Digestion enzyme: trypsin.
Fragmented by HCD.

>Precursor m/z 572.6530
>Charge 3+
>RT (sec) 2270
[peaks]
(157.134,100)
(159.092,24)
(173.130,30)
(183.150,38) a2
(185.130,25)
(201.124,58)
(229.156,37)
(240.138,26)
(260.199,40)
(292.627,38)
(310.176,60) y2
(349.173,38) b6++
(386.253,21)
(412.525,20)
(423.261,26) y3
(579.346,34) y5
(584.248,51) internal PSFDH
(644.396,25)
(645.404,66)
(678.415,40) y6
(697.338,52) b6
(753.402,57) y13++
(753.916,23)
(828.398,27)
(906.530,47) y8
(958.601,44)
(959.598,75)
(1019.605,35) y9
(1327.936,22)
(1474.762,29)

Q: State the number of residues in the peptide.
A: Its length is 15 residues.

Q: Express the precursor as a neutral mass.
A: Take the m/z, subtract 1.00728, multiply what remains by 3, and you get 1714.937 Da.

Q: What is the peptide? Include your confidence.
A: IPSFDHLVEVGVLYK
Confidence: 99%

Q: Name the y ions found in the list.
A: y2, y3, y5, y6, y8, y9 and y13.

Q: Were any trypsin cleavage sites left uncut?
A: Missed sites: 0.